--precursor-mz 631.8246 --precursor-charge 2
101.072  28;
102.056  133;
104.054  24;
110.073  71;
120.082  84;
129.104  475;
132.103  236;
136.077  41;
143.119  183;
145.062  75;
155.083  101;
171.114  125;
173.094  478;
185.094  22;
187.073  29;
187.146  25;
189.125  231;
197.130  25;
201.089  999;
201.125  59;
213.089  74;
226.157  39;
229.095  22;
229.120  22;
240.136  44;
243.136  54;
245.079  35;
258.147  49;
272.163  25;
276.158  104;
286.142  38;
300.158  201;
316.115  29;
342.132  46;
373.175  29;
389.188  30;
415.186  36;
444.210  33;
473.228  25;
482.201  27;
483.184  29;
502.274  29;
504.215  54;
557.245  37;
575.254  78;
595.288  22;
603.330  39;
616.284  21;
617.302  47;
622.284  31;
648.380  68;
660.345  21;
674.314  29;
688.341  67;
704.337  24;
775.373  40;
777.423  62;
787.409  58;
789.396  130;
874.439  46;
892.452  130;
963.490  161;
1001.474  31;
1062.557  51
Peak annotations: 132.103 [y1 +L] | 189.125 [y2 +G] | 276.158 [y3 +S] | 648.380 [y6 +KML] | 777.423 [y7 +E] | 892.452 [y8 +D] | 963.490 [y9 +A] | 1062.557 [y10 +V] | 201.089 [b2 +AE] | 300.158 [b3 +V] | 171.114 [y2-H2O] | 258.147 [y3-H2O] | 502.274 [y5-H2O] | 874.439 [y8-H2O] | 173.094 [a2] | 272.163 [a3] | 145.062 [internal SG] | 187.073 [internal AD] | 201.125 [internal LS] | 229.120 [internal EV] | 245.079 [internal DE] | 286.142 [internal VAD] | 316.115 [internal ADE] | 373.175 [internal DEK] | 389.188 [internal EKM] | 415.186 [internal EVAD] | 444.210 [internal ADEK] | 504.215 [internal DEKM] | 102.056 [E immonium] | 104.054 [M immonium]
Call: AEVADEKMLSGL [0.99]
Molecular formula: C53H91N13O20S
Calculated monoisotopic mass: 1261.6224 Da
Mass error: +9.7 ppm
Source protein: Condensin complex subunit 2 (NCAPH, Q15003)
Organism: Homo sapiens
Measured neutral mass: 1261.635 Da

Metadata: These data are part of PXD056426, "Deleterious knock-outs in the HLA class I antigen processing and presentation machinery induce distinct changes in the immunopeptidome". Source organism: Homo sapiens. Prep note: protease digestion skipped. Peptides were fragmented with HCD and the spectra were recorded on Q Exactive HF.